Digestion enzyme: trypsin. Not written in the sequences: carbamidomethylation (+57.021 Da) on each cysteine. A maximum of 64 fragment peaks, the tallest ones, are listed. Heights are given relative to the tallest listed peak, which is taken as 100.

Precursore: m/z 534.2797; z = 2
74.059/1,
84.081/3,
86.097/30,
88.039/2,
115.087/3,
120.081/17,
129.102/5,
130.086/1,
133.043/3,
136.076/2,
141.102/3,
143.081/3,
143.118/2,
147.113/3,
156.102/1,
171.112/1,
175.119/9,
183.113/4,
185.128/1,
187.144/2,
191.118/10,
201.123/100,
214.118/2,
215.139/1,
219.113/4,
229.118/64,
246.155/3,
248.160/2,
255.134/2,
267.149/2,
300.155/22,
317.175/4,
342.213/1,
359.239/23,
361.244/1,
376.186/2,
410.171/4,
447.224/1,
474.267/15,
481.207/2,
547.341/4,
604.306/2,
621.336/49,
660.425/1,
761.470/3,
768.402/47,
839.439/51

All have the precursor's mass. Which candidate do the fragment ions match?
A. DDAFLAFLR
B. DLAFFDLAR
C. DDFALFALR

B fits best. How many b and y ions match? 1 for A, 10 for B and 2 for C.

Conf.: high, 99%
Fragment ions:
Imm-L/I 86.097
a1 88.039
Imm-F 120.081
y1 175.119
int. LA 185.128
int. AF-CO 191.118
a2 201.123
int. AF 219.113
b2 229.118
y2 246.155
b3 300.155
y3-NH3 342.213
y3 359.239
int. FDL 376.186
int. FFD 410.171
b4 447.224
y4 474.267
int. AFFD 481.207
y5-NH3 604.306
y5 621.336
y6 768.402
y7 839.439
Likely co-fragmented peptide: AAAVELDGLTISVLTK (3+), giving b2 143.081, y1 147.113, b3 214.118, y2 248.160, y3 361.244, y5 547.341, y6 660.425, y7 761.470